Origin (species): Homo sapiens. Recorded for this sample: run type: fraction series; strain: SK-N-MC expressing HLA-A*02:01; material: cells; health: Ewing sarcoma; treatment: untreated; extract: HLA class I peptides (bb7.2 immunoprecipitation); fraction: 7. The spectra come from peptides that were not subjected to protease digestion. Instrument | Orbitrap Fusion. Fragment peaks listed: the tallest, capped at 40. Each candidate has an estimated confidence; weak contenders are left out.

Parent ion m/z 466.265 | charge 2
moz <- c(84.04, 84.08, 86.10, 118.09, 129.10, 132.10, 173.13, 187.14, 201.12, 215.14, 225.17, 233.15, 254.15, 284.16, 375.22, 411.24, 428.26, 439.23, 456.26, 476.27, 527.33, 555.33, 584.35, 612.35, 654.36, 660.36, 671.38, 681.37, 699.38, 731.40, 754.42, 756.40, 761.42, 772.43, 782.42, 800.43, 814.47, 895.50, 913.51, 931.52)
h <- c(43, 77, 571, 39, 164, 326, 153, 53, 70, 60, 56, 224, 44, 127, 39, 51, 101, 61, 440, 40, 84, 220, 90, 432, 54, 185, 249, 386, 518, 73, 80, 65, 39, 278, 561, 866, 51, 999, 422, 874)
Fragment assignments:
y1: 132.10
y2: 233.15
y5: 476.27
b4: 456.26
b5: 555.33
b6: 612.35
b7: 699.38
b8: 800.43
y2-H2O: 215.14
b4-NH3: 439.23
b7-H2O: 681.37
b8-H2O: 782.42
a4: 428.26
a5: 527.33
a6: 584.35
a7: 671.38
a8: 772.43
precursor: 931.52
imm E-H2O: 84.04
imm L/I: 86.10
Likeliest peptide: RLGEVGSTL
Conf.: very strong, 99%
PTMs: none; Elemental formula: C39H70N12O14; Matched intensity: 69%; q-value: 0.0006; Neutral mass: 930.515 Da